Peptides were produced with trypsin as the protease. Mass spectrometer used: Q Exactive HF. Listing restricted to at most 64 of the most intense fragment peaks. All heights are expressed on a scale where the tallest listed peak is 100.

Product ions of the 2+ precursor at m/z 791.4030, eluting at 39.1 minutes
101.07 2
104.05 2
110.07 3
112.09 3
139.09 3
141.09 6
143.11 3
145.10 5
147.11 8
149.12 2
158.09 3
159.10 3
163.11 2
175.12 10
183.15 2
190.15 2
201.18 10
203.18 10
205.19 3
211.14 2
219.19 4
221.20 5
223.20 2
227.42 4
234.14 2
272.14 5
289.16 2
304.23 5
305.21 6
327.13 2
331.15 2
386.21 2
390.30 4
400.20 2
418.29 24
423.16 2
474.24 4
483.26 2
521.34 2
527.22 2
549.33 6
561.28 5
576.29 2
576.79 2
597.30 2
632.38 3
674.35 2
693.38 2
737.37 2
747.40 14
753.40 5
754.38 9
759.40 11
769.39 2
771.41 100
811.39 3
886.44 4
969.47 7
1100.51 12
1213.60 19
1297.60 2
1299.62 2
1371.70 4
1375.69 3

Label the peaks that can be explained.
y1 = 175.12 | y2 = 289.16 | y4 = 474.24 | y5 = 561.28 | y6 = 674.35 | y7 = 771.41 | y7^2 = 386.21 | y8 = 886.44 | b1 = 418.29 | b2 = 549.33 | b4 = 811.39 | y1-NH3 = 158.09 | y2-NH3 = 272.14 | y3-NH3 = 400.20 | y7-H2O = 753.40 | y7-NH3 = 754.38 | y9-CH4SO = 969.47 | y10-CH4SO = 1100.51 | b3-CH4SO = 632.38 | b4-CH4SO = 747.40 | a1 = 390.30 | a2 = 521.34 | precursor-CH4SO^2 = 759.40 | internal PL-CO = 183.15 | internal PL = 211.14 | internal PLSGQ = 483.26 | internal PLSGQN = 597.30 | immonium Q = 101.07 | immonium M = 104.05 | immonium R-NH3 = 112.09

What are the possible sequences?
#1 (itraq8)-LMM(ox)DPLSGQNR, 0.95

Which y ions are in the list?
y1, y2, y4, y5, y6, y7 and y8.

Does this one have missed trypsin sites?
Count: 0.